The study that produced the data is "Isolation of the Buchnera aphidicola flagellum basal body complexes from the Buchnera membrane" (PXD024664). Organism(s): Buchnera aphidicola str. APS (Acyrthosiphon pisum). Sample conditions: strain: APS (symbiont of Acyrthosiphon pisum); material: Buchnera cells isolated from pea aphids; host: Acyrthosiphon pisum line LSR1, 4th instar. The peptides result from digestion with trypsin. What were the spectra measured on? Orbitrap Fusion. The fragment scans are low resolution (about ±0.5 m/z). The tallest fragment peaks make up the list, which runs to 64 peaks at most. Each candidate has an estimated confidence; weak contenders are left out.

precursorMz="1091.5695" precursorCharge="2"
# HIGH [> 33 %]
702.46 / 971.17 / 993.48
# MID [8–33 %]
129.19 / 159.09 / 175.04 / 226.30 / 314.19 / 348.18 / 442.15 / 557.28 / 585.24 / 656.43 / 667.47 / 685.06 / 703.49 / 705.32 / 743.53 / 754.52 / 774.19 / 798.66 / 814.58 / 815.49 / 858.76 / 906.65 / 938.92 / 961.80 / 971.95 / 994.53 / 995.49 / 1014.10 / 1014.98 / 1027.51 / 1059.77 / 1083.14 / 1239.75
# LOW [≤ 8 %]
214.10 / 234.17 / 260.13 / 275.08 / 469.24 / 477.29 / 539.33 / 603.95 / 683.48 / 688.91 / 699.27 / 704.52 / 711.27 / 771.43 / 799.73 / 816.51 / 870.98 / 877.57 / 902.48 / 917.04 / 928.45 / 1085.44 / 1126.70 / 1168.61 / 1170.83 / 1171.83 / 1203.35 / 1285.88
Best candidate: KIPTDQDVDKNLLPQENSK, very strong
Modified residues: none
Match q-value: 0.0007
Measured neutral mass: 2181.124 Da
Order taken from the database: P3-D5, K10-N11, P14-Q15, S18-K19
Explained peaks: y6 (702.46), y17(2+) (971.17), y1-H2O (129.19), y6+i (703.49), y18(2+) (1027.51), y7 (815.49), y3 (348.18), b7 (798.66), y14(2+) (814.58), y4 (477.29), b6 (683.48), a2 (214.10), y2 (234.17), y10 (1170.83), y11 (1285.88), y8 (928.45)